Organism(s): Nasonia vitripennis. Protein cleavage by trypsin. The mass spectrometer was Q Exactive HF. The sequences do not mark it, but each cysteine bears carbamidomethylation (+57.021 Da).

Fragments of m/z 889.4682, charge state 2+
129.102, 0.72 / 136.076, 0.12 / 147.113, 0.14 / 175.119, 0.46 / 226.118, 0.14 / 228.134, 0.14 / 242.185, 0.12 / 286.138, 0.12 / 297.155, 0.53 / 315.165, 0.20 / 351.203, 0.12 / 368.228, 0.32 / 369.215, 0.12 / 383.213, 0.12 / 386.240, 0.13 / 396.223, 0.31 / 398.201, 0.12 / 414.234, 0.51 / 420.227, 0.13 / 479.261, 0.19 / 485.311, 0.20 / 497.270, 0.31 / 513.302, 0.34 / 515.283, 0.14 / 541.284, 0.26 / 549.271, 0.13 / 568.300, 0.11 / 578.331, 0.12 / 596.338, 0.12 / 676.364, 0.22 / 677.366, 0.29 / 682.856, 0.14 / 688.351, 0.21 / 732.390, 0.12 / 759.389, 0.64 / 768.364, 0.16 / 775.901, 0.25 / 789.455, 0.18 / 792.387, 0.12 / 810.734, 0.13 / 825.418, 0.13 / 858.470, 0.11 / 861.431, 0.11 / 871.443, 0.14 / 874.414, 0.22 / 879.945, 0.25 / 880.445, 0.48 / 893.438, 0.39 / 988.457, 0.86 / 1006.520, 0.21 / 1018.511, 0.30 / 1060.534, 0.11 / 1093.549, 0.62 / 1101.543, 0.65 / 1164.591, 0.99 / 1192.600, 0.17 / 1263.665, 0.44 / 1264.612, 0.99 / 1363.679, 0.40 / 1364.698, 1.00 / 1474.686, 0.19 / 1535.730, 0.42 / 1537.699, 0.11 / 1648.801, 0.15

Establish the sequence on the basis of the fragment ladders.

Since the precursor at m/z 889.4682 has charge 2+, its neutral mass is 1776.922 Da.

y series, read from the C-terminus, beginning at water plus a proton (19.018):
y1 147.113: +128.095 = K
y3 420.227: +273.114 = maybe C(+57.02) + L/I, or S + W; order not shown
y4 549.271: +129.044 = E
y5 677.366: +128.095 = K
y6 792.387: +115.021 = D
y7 893.438: +101.051 = T
y8 1006.520: +113.082 = L/I
y9 1093.549: +87.029 = S
y10 1164.591: +71.042 = A
y11 1263.665: +99.074 = V
y12 1364.698: +101.033 = T
Difference between MH+ and the last y ion: 413.23 = residues not identified by this step

For the b series, read from the N-terminus and start from a proton (1.007):
b? 228.134: +227.127 = maybe A + R, or L/I + N, or Q + V; order not shown
b? 315.165: +87.031 = S
b? 414.234: +99.069 = V
b? 515.283: +101.049 = T

So far the sequence reads (227.127 Da)SVTVASLTDKE(273.114 Da)K, with masses in place of the unread parts. Read L as L or I.

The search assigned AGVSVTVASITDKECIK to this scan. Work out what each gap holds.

227.127 Da is AGV, whose residues add up to 227.127.
273.114 Da is C[Carbamidomethyl]I, whose residues add up to 273.115.
Peptide mass: 1776.929 Da (calculated).

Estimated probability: 99%
Peak identities:
- 129.102: y1-H2O
- 147.113: y1
- 228.134: b3
- 297.155: b4-H2O
- 315.165: b4
- 386.240: a5
- 396.223: b5-H2O
- 414.234: b5
- 420.227: y3
- 497.270: b6-H2O
- 515.283: b6
- 549.271: y4
- 596.338: b7-H2O
- 677.366: y5
- 682.856: y12++
- 732.390: y13++
- 775.901: y14++
- 792.387: y6
- 893.438: y7
- 1006.520: y8
- 1093.549: y9
- 1164.591: y10
- 1263.665: y11
- 1364.698: y12
Likely also present: KLGDVYINDAFGTAHR, 2+, precursor 888.96. Ions: y1 175.119, b2 242.185, y3 383.213, b5 513.302, y5 541.284, b6 676.364, y6 688.351, y7 759.389, y8 874.414, y9 988.457, y10 1101.543, y11 1264.612, y12 1363.679, y14 1535.730, y15 1648.801